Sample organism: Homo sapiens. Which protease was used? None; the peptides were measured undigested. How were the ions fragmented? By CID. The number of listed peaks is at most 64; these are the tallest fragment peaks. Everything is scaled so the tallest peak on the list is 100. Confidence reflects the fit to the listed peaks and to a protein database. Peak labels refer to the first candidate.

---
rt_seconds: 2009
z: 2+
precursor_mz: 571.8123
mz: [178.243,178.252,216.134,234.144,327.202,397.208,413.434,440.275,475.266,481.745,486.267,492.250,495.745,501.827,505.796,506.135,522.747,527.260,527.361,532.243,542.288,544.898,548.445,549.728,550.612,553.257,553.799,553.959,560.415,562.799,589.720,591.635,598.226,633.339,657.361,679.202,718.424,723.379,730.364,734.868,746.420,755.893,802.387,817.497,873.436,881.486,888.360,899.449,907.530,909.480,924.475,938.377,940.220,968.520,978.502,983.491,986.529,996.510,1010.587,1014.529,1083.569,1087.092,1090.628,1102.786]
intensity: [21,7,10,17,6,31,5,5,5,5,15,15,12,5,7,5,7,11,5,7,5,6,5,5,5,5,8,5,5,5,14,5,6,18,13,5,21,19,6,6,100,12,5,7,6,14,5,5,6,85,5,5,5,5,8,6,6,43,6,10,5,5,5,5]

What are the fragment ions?
mz,ion
234.144,y2 +SK
397.208,y3 +Y
657.361,y5 +FI
873.436,y7 +SE
986.529,y8 +L
486.267,b4
633.339,b5 +F
746.420,b6 +I
909.480,b7 +Y
996.510,b8 +S
216.134,y2-H2O
978.502,b8-H2O
718.424,a6
881.486,a7
968.520,a8

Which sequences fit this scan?
RLSEFIYSK, probability 0.99